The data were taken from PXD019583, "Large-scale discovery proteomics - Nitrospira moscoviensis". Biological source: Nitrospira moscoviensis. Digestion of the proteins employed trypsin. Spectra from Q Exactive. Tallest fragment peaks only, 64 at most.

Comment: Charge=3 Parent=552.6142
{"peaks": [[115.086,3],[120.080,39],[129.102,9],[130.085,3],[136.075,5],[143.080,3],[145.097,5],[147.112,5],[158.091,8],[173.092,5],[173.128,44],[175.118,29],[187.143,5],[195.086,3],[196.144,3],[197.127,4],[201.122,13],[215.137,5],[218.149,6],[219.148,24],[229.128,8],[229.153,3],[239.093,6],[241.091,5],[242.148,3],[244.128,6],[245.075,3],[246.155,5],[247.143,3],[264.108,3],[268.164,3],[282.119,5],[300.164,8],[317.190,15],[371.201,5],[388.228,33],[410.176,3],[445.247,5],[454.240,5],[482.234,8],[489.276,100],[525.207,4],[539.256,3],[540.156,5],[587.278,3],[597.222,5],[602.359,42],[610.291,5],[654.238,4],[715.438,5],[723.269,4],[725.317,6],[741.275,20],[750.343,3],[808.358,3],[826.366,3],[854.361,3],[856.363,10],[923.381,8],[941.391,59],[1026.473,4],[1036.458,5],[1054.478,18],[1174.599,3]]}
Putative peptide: TVSGHGADTDIITAAAR [confident]
PTMs: none; Chemical formula: C68H114N22O26; Precursor mass error: -4.0 ppm; Intensity explained: 72%; Backbone bonds with an ion: 13 of 16; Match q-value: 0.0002; From protein: 2-isopropylmalate synthase (leuA, A0A0K2G8K3); Residues: 473-489; Species: Nitrospira moscoviensis; Residues whose order the peaks leave open: T1-V2, S3-H5
Fragment ions: AA-CO internal at 115.086, AA internal at 143.080, TA-CO internal at 145.097, y1-NH3 at 158.091, TA internal at 173.092, a2 at 173.128, y1 at 175.118, IT-CO internal at 187.143, GH internal at 195.086, IT-H2O internal at 197.127, b2 at 201.122, IT internal at 215.137, y2-NH3 at 229.128, VSG internal at 244.128, y2 at 246.155, SGH-H2O internal at 264.108, SGH internal at 282.119, y3-NH3 at 300.164, y3 at 317.190, y4-NH3 at 371.201, y4 at 388.228, a5 at 454.240, b5 at 482.234, y5 at 489.276, b6 at 539.256, y6 at 602.359, b7 at 610.291, y7 at 715.438, b8 at 725.317, b9-H2O at 808.358, b9 at 826.366, b10-H2O at 923.381, b10 at 941.391, a11 at 1026.473, b11-H2O at 1036.458, b11 at 1054.478, y12 at 1174.599